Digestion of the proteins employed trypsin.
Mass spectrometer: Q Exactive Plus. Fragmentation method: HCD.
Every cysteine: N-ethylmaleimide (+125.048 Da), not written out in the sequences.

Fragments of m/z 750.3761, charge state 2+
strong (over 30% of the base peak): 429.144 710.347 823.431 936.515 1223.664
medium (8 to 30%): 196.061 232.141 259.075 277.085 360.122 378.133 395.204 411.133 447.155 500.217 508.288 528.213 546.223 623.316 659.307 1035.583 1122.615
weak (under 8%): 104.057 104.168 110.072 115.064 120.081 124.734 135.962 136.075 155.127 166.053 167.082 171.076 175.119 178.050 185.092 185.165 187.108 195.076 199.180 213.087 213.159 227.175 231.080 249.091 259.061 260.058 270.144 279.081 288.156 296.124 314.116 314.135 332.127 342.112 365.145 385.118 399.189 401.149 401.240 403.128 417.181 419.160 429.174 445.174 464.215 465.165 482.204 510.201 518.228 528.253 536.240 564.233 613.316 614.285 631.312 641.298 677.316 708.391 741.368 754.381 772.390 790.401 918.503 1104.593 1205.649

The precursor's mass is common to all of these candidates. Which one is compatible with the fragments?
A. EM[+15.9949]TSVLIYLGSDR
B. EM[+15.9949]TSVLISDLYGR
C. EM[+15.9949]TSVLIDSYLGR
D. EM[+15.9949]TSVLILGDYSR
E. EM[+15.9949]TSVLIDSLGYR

The answer is B, EM[+15.9949]TSVLISDLYGR. Matched fragment ions of the b and y series: 13 for A, 17 for B, 15 for C, 13 for D and 15 for E.

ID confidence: 0.99
What each peak is: {"136.075": "imm. Y", "175.119": "y1", "185.165": "internal-VL-CO", "187.108": "internal-SV", "199.180": "internal-LI-CO", "213.087": "b2-CH4SO", "213.159": "internal-VL", "227.175": "internal-LI", "232.141": "y2", "249.091": "a2", "259.075": "b2-H2O", "270.144": "internal-TSV-H2O", "277.085": "b2", "288.156": "internal-TSV", "314.135": "b3-CH4SO", "360.122": "b3-H2O", "378.133": "b3", "395.204": "y3", "401.240": "internal-TSVL", "447.155": "b4-H2O", "465.165": "b4", "508.288": "y4", "536.240": "a5", "546.223": "b5-H2O", "564.233": "b5", "613.316": "b6-CH4SO", "623.316": "y5", "659.307": "b6-H2O", "677.316": "b6", "710.347": "y6", "741.368": "precursor-H2O++", "772.390": "b7-H2O", "790.401": "b7", "823.431": "y7", "918.503": "y8-H2O", "936.515": "y8", "1035.583": "y9", "1122.615": "y10", "1205.649": "y11-H2O", "1223.664": "y11"}